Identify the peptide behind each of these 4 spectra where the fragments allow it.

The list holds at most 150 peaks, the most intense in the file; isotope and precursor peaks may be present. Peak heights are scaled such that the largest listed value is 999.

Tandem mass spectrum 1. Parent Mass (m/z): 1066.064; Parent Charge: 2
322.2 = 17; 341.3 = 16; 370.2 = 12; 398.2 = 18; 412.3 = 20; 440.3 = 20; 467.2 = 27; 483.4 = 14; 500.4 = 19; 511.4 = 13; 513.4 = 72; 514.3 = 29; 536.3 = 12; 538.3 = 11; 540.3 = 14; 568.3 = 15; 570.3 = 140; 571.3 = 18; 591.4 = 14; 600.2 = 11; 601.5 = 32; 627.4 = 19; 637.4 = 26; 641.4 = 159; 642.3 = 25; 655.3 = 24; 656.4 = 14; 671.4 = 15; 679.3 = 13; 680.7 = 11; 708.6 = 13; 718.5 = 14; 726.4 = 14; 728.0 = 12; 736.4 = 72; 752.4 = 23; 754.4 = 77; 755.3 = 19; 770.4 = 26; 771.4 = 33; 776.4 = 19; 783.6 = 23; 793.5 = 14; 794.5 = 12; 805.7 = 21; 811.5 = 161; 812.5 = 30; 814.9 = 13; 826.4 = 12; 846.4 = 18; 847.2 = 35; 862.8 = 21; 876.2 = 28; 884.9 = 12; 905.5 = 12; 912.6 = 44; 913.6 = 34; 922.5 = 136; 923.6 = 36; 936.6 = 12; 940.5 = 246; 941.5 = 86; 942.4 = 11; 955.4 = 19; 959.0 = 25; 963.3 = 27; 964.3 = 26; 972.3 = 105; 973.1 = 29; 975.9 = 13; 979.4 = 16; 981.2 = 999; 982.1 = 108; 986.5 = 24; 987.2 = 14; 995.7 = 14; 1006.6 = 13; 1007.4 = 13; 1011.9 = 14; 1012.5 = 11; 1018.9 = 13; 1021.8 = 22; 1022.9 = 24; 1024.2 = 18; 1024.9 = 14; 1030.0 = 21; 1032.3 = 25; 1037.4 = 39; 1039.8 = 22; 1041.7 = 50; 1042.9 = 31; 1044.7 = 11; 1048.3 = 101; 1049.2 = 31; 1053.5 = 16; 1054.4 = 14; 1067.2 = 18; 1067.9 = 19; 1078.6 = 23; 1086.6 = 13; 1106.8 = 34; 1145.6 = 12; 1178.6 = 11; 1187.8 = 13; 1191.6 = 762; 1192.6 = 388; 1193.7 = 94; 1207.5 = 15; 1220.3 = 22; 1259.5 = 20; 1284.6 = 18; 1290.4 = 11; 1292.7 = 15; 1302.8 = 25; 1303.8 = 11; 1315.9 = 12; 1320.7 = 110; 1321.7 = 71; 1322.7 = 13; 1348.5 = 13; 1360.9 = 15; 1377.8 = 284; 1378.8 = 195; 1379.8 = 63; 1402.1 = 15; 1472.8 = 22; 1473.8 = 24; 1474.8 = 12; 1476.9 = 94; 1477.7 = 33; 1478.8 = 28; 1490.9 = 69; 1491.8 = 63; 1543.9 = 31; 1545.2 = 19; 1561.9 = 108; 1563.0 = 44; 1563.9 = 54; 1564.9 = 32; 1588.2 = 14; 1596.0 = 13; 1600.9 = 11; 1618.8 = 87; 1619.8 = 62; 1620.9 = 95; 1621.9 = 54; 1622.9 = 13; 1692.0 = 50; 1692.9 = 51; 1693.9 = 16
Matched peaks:
m/z 513.4: y5
m/z 570.3: y6 +G
m/z 641.4: y7 +A
m/z 1078.6: y12
m/z 1191.6: y13 +P(ox)
m/z 1476.9: y16 +VGE
m/z 1563.9: y17 +S
m/z 1620.9: y18 +G
m/z 1692.0: y19 +A
m/z 981.2: y22++ +P(ox)GV
m/z 440.3: b5
m/z 655.3: b8 +AGS
m/z 940.5: b11 +VGE
m/z 1490.9: b17
m/z 1561.9: b18 +A
m/z 1618.8: b19 +G
m/z 972.3: y22-H2O++
m/z 637.4: b8-H2O
m/z 922.5: b11-H2O
m/z 1472.8: b17-H2O
m/z 1543.9: b18-H2O
m/z 412.3: a5
m/z 783.6: a10
m/z 912.6: a11
m/z 811.5: y9 or b10
m/z 1320.7: y14 or b15
m/z 1377.8: y15 or b16
m/z 514.3: y5 isotope
m/z 571.3: y6 isotope
m/z 642.3: y7 isotope
m/z 923.6: b11-H2O isotope
m/z 941.5: b11 isotope
m/z 1192.6: y13 isotope
m/z 1477.7: y16 isotope
m/z 1491.8: b17 isotope
m/z 1563.0: b18 isotope
m/z 1564.9: y17 isotope
m/z 1619.8: b19 isotope
m/z 1621.9: y18 isotope
m/z 1692.9: y19 isotope
What it could be:
* GLP(ox)GVAGSVGEP(ox)GPLGIAGPP(ox)GAR | 70%
Observed mass: 2130.113 Da

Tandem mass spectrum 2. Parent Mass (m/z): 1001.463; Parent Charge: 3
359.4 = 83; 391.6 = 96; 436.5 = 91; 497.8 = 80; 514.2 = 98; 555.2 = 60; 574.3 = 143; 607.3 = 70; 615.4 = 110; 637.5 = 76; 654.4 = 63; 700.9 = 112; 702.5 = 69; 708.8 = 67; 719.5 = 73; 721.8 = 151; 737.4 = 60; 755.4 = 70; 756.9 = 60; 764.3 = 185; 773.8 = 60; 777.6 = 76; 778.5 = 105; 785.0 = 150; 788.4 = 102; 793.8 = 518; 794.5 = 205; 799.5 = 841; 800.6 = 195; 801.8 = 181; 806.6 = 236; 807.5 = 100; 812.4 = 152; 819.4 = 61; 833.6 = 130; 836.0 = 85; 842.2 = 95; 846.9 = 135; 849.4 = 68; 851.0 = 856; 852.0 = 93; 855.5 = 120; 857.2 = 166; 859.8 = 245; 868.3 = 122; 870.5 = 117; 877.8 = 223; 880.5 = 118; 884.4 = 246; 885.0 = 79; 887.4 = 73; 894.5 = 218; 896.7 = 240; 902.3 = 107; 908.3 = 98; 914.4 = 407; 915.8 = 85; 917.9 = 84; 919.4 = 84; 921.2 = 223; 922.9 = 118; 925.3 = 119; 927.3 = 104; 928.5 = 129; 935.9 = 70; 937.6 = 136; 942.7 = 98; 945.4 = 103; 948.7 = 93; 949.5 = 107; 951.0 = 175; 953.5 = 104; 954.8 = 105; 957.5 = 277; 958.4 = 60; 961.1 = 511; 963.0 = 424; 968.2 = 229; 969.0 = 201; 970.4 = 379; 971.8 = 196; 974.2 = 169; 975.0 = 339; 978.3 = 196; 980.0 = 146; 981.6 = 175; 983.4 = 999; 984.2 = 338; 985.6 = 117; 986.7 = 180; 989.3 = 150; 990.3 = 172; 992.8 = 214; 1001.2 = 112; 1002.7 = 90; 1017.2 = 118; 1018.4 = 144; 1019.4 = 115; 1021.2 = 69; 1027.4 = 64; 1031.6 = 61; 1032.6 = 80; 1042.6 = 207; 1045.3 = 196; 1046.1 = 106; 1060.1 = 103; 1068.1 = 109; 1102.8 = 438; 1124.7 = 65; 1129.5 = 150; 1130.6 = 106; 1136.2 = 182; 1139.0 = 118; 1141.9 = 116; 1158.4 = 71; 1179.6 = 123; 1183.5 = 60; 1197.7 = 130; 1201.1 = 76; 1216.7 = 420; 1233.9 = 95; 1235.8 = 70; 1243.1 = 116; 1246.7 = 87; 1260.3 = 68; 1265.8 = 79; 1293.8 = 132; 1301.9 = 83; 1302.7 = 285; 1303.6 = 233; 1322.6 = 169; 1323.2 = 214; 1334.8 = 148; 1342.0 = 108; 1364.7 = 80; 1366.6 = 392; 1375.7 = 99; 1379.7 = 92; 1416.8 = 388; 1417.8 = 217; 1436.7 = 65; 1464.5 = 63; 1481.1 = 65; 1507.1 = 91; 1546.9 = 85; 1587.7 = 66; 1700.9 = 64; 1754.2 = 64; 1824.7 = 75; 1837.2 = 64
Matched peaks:
m/z 359.4: y3 +SPR
m/z 574.3: y5 +TN
m/z 702.5: y6 +Q
m/z 799.5: y7 +P
m/z 914.4: y8 +D
m/z 1042.6: y9 +Q
m/z 1129.5: y10 +S
m/z 1216.7: y11 +S
m/z 1303.6: y12 +S
m/z 793.8: y15++ +PDA
m/z 1700.9: y16 +N
m/z 935.9: y18++ +AV
m/z 986.7: y19++ +T
m/z 1068.1: y20++ +Y
m/z 1124.7: y21++ +I
m/z 755.4: b8
m/z 1031.6: b10 +IY
m/z 1302.7: b13 +TAV
m/z 1416.8: b14 +N
m/z 708.8: b14++
m/z 937.6: b19++
m/z 1045.3: b21++ +SQ
m/z 1102.8: b22++ +D
m/z 1265.8: b25++ +PQT
m/z 1366.6: b27++ +NS
m/z 737.4: b8-H2O
m/z 885.0: b18-H2O++
m/z 800.6: y7 isotope
m/z 1130.6: y10 isotope
m/z 1417.8: b14 isotope
What it could be:
* SSTAN(deam)GHVIYTAVNPDASSSQDPQTNSPR | 85%
Elemental formula: C123H192N38O50 | Organism: Canis lupus | Observed mass: 3001.367 Da

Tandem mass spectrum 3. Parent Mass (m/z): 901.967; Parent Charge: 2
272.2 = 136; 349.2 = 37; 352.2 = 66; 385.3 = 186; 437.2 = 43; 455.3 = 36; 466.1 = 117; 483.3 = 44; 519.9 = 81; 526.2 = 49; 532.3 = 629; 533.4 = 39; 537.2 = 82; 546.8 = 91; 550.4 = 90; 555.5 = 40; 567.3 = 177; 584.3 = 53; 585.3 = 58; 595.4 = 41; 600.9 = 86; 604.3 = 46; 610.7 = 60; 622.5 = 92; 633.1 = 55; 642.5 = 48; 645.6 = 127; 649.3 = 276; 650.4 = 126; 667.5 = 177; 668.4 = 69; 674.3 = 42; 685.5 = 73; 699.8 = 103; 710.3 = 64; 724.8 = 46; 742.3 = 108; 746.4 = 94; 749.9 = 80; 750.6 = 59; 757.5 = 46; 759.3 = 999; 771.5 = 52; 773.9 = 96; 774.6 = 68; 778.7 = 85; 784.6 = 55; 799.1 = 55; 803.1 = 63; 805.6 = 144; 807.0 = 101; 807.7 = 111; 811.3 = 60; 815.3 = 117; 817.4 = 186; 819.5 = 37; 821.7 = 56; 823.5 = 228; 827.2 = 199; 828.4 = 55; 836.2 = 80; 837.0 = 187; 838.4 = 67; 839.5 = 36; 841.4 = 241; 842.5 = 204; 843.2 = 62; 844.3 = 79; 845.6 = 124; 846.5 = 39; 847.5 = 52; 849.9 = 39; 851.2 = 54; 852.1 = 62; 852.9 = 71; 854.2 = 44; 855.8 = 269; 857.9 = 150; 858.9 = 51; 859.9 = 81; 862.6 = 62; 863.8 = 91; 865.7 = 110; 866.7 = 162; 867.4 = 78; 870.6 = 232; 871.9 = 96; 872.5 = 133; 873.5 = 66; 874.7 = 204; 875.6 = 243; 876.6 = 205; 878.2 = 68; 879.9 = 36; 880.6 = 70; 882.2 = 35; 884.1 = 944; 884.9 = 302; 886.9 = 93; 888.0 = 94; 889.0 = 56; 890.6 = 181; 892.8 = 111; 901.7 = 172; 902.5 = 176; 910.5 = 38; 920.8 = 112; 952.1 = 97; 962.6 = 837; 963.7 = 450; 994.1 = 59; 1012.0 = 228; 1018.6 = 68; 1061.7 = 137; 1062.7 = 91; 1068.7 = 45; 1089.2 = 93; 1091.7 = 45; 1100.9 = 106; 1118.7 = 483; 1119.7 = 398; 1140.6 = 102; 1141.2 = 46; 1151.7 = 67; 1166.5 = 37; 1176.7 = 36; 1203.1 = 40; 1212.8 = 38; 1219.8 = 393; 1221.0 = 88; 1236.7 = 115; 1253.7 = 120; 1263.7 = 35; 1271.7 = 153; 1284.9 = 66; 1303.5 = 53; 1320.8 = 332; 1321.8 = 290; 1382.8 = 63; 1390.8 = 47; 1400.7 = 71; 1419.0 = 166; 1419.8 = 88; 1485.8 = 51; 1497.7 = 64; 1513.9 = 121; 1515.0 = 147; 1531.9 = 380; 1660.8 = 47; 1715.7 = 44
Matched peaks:
m/z 272.2: y2 +PR
m/z 385.3: y3 +L
m/z 532.3: y4 +F
m/z 645.6: y5 +I
m/z 746.4: y6 +T
m/z 875.6: y7 +E
m/z 962.6: y8 +S
m/z 1061.7: y9 +V
m/z 1118.7: y10 +G
m/z 1219.8: y11 +T
m/z 1320.8: y12 +T
m/z 759.3: y14++ +PV
m/z 483.3: b5
m/z 584.3: b6 +T
m/z 685.5: b7 +T
m/z 742.3: b8 +G
m/z 841.4: b9 +V
m/z 1271.7: b13
m/z 1419.0: b14 +F
m/z 1531.9: b15 +L
m/z 466.1: b5-NH3
m/z 567.3: b6-NH3
m/z 667.5: b7-H2O
m/z 823.5: b9-H2O
m/z 910.5: b10-H2O
m/z 1140.6: b12-H2O
m/z 1253.7: b13-H2O
m/z 1400.7: b14-H2O
m/z 1513.9: b15-H2O
m/z 455.3: a5
m/z 533.4: y4 isotope
m/z 963.7: y8 isotope
m/z 1062.7: y9 isotope
m/z 1119.7: y10 isotope
m/z 1221.0: y11 isotope
m/z 1321.8: y12 isotope
What it could be:
* N(deam)GNPVTTGVSETIFLPR | 90%
* NGN(deam)PVTTGVSETIFLPR | 5%
Elemental formula: C79H127N21O27 | Observed mass: 1801.919 Da

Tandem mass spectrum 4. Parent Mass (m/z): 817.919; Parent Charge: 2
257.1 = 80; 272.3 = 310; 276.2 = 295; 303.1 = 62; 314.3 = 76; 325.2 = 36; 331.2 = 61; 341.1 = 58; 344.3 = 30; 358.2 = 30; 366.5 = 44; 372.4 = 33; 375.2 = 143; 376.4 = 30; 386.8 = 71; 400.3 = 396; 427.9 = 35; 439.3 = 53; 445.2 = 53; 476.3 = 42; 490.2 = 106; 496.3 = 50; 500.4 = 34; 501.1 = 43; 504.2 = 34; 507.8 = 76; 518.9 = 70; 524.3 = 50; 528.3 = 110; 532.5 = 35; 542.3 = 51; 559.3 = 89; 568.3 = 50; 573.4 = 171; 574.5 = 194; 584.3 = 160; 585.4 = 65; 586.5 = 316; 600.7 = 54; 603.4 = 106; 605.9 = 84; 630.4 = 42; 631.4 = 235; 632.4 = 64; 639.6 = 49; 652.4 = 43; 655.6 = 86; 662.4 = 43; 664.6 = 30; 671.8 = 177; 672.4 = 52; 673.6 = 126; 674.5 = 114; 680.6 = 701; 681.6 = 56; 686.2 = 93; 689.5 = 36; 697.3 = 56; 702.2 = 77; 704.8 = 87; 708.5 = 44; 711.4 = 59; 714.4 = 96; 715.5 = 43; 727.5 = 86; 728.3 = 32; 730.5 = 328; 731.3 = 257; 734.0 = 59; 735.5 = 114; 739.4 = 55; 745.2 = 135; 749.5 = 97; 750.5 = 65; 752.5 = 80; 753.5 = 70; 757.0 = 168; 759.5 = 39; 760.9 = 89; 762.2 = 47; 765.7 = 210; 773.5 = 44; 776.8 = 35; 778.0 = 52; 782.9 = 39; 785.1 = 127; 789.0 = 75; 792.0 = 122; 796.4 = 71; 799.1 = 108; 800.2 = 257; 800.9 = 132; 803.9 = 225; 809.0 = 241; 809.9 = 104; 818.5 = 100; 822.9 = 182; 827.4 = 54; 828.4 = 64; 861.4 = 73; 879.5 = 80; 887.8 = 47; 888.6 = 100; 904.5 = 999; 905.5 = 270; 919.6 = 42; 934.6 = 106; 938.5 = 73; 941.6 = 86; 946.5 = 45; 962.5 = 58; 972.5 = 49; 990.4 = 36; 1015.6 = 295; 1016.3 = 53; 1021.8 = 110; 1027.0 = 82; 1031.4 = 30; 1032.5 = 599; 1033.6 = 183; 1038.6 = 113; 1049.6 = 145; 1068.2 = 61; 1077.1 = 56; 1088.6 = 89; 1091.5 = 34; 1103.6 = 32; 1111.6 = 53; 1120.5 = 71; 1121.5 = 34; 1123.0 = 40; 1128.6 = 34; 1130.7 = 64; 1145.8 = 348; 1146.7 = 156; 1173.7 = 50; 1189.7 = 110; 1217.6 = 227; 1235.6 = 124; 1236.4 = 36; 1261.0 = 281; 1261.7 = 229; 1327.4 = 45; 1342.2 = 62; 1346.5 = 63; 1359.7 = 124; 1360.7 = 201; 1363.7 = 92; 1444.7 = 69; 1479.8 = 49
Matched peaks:
m/z 272.3: y2 +PR
m/z 400.3: y3 +K
m/z 586.5: y5 +SV
m/z 673.6: y6 +S
m/z 730.5: y7 +G
m/z 904.5: y8 +C(pam)
m/z 1032.5: y9 +Q
m/z 1145.8: y10 +L
m/z 573.4: y10++
m/z 1261.0: y11 +D
m/z 1359.7: y12 +V
m/z 680.6: y12++
m/z 276.2: b2 +FQ
m/z 375.2: b3 +V
m/z 490.2: b4 +D
m/z 603.4: b5 +L
m/z 962.5: b8 +QC(pam)G
m/z 1049.6: b9 +S
m/z 1235.6: b11 +SV
m/z 1363.7: b12 +K
m/z 1015.6: y9-NH3
m/z 358.2: b3-NH3
m/z 714.4: b6-NH3
m/z 1031.4: b9-H2O
m/z 1217.6: b11-H2O
m/z 809.0: precursor-H2O++
m/z 715.5: b6-NH3 isotope
m/z 1033.6: y9 isotope
m/z 1146.7: y10 isotope
m/z 1236.4: b11 isotope
What it could be:
* FQVDLQC(pam)GSSVKPR | 75%
Observed mass: 1633.823 Da

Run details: Derived from Canis lupus familiaris. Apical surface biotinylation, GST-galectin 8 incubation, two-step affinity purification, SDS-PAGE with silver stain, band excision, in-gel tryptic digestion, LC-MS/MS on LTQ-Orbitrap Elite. The digest was prepared with trypsin. Note that the data were acquired on LTQ Orbitrap Elite with CID fragmentation. Fragment masses are of low resolution, good to about 0.5 m/z.